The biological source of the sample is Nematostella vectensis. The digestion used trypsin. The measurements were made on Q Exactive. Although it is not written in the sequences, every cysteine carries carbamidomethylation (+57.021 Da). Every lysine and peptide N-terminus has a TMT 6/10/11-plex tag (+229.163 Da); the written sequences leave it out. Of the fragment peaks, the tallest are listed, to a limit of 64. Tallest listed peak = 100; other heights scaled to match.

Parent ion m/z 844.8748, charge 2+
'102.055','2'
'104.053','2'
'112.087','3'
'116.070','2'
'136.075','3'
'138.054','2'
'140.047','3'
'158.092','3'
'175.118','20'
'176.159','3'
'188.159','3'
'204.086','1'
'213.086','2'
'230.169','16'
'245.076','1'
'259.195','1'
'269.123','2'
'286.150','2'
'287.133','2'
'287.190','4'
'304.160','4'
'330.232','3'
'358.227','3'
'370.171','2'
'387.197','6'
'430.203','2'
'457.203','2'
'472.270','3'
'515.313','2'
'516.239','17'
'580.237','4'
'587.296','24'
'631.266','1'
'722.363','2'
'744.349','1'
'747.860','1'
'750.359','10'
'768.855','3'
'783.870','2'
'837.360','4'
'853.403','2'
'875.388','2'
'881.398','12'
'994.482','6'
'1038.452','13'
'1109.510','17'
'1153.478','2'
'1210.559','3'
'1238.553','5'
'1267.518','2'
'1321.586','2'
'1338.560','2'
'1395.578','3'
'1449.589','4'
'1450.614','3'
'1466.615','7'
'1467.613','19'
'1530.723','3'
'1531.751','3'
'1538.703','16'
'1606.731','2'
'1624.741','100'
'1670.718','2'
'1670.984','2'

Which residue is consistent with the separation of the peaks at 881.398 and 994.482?
Delta = 113.084; match: leucine or isoleucine (L/I) (residue mass 113.084).

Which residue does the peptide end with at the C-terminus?
Arginine (R).

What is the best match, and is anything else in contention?
GANDYMLDEM(+15.99)ER [99%]

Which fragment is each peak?
y1 at 175.118, y2 at 304.160, y4 at 580.237, b1 at 287.190, b2 at 358.227, b3 at 472.270, b4 at 587.296, b5 at 750.359, b6 at 881.398, b7 at 994.482, b8 at 1109.510, b9 at 1238.553, y1-NH3 at 158.092, y2-H2O at 286.150, y2-NH3 at 287.133, y3-CH4SO at 387.197, y4-CH4SO at 516.239, y5-CH4SO at 631.266, y6-CH4SO at 744.349, y7-CH4SO at 875.388, y8-CH4SO at 1038.452, y9-CH4SO at 1153.478, y10-CH4SO at 1267.518, y11-CH4SO at 1338.560, b10-CH4SO at 1321.586, a1 at 259.195, a2 at 330.232, a5 at 722.363, a6 at 853.403, a9 at 1210.559, E immonium at 102.055, M immonium at 104.053, R-NH3 immonium at 112.087, Y immonium at 136.075, tag ion at 230.169

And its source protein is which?
T-complex protein 1 subunit alpha (NEMVEDRAFT_v1g109595, A7S924), residues 329 to 340.

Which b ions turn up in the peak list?
b1, b2, b3, b4, b5, b6, b7, b8 and b9.

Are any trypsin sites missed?
No.